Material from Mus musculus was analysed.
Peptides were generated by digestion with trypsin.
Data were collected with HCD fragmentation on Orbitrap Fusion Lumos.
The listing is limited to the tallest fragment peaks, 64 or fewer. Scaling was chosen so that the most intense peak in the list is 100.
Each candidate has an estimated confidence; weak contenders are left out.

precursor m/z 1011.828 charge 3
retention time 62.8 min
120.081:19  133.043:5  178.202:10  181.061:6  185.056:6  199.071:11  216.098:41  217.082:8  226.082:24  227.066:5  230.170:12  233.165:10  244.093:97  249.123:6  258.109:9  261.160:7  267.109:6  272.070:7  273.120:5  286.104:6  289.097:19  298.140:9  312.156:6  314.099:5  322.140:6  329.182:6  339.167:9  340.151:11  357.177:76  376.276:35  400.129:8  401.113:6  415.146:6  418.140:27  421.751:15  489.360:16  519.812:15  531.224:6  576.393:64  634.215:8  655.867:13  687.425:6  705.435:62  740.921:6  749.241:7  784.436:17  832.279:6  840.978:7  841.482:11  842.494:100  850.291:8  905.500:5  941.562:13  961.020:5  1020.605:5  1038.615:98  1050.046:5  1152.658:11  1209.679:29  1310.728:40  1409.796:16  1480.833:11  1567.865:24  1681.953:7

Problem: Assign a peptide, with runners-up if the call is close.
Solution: NELFTDSEC[Carbamidomethyl]QEISAVTGNPVHESLK[TMT6plex]
Posterior probability: 0.99

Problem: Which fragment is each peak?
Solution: y(1) at 376.276; y(2) at 489.360; y(3) at 576.393; y(4) at 705.435; y(5) at 842.494; y(5)++ at 421.751; y(6) at 941.562; y(7) at 1038.615; y(7)++ at 519.812; y(8) at 1152.658; y(9) at 1209.679; y(10) at 1310.728; y(10)++ at 655.867; y(11) at 1409.796; y(12) at 1480.833; y(12)++ at 740.921; y(13) at 1567.865; y(13)++ at 784.436; y(14)++ at 840.978; y(15)++ at 905.500; b(2) at 244.093; b(3) at 357.177; y(4)-H2O at 687.425; y(7)-H2O at 1020.605; y(16)-NH3++ at 961.020; b(2)-H2O at 226.082; b(2)-NH3 at 227.066; b(3)-H2O at 339.167; b(3)-NH3 at 340.151; a(2) at 216.098; a(3) at 329.182; internal TD-H2O at 199.071; internal TD at 217.082; internal LF-CO at 233.165; internal FT at 249.123; internal QE at 258.109; internal LF at 261.160; internal HE at 267.109; internal TGN at 273.120; internal C[Carbamidomethyl]Q at 289.097; internal EC[Carbamidomethyl]Q-H2O at 400.129; internal EC[Carbamidomethyl]Q at 418.140; internal C[Carbamidomethyl]QEI at 531.224; Imm-F at 120.081; Imm-C(cam) at 133.043; cleaved tag at 230.170; y(14)++ iso1 at 841.482

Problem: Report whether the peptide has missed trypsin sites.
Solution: None.